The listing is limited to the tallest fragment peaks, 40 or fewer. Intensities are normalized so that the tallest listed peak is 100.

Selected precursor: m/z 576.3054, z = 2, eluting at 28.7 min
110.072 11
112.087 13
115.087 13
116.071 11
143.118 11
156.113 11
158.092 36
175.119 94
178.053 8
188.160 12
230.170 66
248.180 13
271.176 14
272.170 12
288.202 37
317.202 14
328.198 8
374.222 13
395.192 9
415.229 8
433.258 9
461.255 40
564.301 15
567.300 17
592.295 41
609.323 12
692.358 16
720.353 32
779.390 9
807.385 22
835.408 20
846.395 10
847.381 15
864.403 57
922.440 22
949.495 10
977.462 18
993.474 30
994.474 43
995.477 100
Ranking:
1. [TMT6plex]-SGSMQSGLR - 0.99
Mods: a TMT 6/10/11-plex tag on the N-terminus; Calculated monoisotopic mass: 1150.5967 Da; Precursor error: -0.4 ppm; Intensity explained: 64%; Bonds covered: 8 of 8; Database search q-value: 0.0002
Ions assigned:
175.12  y(1)
230.17  whole tag
864.40  b(7)
592.30  b(4)
461.26  b(3)
288.20  y(2)
158.09  y(1)-NH3
720.35  b(5)
807.39  b(6)
835.41  y(8)
567.30  p-H2O^2
692.36  a(5)
847.38  b(7)-NH3
564.30  a(4)
317.20  b(1)
271.18  y(2)-NH3
112.09  imm(R-NH3)
374.22  b(2)
846.40  b(7)-H2O
433.26  a(3)
779.39  a(6)
415.23  y(4)-NH3
328.20  y(3)-NH3

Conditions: The proteins underwent trypsin digestion.